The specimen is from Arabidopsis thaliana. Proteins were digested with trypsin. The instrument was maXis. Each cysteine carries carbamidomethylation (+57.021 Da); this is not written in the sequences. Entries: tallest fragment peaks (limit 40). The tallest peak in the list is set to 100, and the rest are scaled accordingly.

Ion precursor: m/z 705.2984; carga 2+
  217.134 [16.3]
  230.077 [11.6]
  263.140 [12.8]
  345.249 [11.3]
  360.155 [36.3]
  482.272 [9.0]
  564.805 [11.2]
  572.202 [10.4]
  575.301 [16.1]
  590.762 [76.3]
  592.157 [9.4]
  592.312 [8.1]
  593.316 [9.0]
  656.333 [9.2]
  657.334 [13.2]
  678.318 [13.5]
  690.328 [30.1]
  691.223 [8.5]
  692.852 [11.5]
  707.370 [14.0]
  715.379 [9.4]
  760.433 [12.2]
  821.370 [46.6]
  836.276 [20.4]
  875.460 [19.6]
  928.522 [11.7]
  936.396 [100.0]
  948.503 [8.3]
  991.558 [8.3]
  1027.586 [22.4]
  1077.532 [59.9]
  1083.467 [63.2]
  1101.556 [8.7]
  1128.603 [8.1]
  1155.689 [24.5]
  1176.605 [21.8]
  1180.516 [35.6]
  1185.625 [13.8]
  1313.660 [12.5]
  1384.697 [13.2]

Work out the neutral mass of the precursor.
Result 1408.582 Da; calc: (m/z − 1.00728) × 2.

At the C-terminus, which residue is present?
Lysine (K)

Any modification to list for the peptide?
None.

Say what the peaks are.
| m/z | ion |
|---|---|
| 345.249 | y_3 +VVK |
| 575.301 | y_5 +DD |
| 690.328 | y_6 +D |
| 821.370 | y_7 +M |
| 936.396 | y_8 +D |
| 1083.467 | y_9 +F |
| 1180.516 | y_10 +P |
| 590.762 | y_10 2+ |
| 230.077 | b_2 +DN |
| 572.202 | b_5-NH3 |
| 360.155 | int. PFD |

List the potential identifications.
* DNPFDMDDDVVK | 99%